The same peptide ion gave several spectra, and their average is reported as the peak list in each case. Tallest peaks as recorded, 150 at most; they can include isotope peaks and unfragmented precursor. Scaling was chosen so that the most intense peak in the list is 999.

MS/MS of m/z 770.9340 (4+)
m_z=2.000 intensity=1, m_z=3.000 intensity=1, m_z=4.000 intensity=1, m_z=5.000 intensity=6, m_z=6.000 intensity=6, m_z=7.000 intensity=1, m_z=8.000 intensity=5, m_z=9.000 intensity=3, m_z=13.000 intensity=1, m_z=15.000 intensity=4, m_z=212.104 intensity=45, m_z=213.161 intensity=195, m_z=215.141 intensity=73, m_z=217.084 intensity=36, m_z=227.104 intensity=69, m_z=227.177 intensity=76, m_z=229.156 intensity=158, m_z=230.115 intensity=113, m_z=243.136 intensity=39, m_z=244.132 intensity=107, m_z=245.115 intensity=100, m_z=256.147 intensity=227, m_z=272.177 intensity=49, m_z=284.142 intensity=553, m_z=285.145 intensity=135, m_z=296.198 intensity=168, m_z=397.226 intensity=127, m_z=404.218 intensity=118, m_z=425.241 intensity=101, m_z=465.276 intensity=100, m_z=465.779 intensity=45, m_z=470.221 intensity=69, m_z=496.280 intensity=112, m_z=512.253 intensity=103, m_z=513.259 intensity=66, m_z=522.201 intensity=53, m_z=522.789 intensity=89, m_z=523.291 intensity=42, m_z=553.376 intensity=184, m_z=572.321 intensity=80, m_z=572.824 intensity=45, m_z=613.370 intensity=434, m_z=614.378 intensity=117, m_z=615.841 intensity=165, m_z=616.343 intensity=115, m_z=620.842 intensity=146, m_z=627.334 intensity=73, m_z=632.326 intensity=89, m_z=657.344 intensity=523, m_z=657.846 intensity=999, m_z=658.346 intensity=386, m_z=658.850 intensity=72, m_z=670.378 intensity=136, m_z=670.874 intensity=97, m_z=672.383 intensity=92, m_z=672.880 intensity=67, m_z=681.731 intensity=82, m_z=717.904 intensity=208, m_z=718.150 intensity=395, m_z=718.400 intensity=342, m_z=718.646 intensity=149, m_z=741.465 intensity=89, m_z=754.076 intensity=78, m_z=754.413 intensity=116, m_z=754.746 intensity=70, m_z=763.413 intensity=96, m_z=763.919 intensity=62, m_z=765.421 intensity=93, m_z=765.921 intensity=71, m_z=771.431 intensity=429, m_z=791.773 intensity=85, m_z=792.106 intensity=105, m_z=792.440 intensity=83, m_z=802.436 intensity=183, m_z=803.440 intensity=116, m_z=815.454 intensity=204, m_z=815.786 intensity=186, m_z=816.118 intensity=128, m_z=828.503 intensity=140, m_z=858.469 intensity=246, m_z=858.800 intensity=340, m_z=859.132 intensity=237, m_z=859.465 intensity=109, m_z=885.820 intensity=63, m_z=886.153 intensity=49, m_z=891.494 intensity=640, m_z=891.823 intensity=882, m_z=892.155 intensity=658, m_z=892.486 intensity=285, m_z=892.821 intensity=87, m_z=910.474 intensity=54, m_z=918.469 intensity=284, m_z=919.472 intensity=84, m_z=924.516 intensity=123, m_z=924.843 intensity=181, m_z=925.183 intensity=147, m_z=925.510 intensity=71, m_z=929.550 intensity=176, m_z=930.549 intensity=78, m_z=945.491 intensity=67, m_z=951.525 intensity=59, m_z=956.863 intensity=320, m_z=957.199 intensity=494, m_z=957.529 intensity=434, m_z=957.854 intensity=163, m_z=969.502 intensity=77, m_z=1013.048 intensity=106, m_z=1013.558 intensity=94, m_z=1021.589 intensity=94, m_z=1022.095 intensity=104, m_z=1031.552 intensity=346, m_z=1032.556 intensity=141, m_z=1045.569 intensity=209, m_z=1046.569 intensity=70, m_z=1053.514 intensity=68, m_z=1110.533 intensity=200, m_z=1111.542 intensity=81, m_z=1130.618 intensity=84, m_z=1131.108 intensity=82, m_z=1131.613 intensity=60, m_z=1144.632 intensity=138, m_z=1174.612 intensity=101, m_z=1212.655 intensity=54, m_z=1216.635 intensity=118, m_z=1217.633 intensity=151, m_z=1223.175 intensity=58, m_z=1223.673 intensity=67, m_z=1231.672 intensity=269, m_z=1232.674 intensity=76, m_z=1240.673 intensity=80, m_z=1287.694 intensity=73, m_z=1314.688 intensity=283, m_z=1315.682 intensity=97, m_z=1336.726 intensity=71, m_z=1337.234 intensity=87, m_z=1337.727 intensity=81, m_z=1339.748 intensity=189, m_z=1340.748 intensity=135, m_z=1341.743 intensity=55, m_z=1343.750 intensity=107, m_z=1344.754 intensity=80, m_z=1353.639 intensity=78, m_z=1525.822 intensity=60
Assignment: VIPVVEAIAQRFEVWISVDTSKPEVIR - 99%
Modifications: none | Formula: C142H230N36O40 | Share of listed intensity explained: 48% | Protein: Dihydropteroate synthase (folP, P0AC13) | Species: Escherichia coli | Residues whose order the peaks leave open: V1-I2, A9-V14, P23-R27
Peaks accounted for:
m/z 613.370: y5
m/z 741.465: y6
m/z 828.503: y7
m/z 929.550: y8
m/z 465.276: y8++
m/z 522.789: y9++
m/z 572.321: y10++
m/z 615.841: y11++
m/z 1343.750: y12
m/z 672.383: y12++
m/z 765.421: y13++
m/z 1130.618: y19++
m/z 754.076: y19+++
m/z 791.773: y20+++
m/z 815.454: y21+++
m/z 858.469: y22+++
m/z 1336.726: y23++
m/z 891.494: y23+++
m/z 924.516: y24+++
m/z 956.863: y25+++
m/z 213.161: b2
m/z 1212.655: y11-H2O
m/z 717.904: b13-H2O++
m/z 718.400: b13-NH3++
m/z 296.198: internal PVV
m/z 425.241: internal PVVE
m/z 496.280: internal PVVEA
m/z 465.779: y8++ M+1
m/z 523.291: y9++ M+1
m/z 572.824: y10++ M+1
m/z 614.378: y5 M+1
m/z 616.343: y11++ M+1
m/z 672.880: y12++ M+1
m/z 754.413: y19+++ M+1
m/z 754.746: y19+++ M+2
m/z 765.921: y13++ M+1
m/z 792.106: y20+++ M+1
m/z 792.440: y20+++ M+2
m/z 815.786: y21+++ M+1
m/z 816.118: y21+++ M+2
m/z 858.800: y22+++ M+1
m/z 859.132: y22+++ M+2
m/z 859.465: y22+++ M+3
m/z 891.823: y23+++ M+1
m/z 892.155: y23+++ M+2
m/z 892.486: y23+++ M+3
m/z 924.843: y24+++ M+1
m/z 925.183: y24+++ M+2
m/z 925.510: y24+++ M+3
m/z 930.549: y8 M+1
m/z 957.199: y25+++ M+1
m/z 957.529: y25+++ M+2
m/z 957.854: y25+++ M+3
m/z 1131.108: y19++ M+1
m/z 1131.613: y19++ M+2
m/z 1337.234: y23++ M+1
m/z 1337.727: y23++ M+2
m/z 1344.754: y12 M+1

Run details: Material from Escherichia coli was analysed. Fragmentation method: HCD.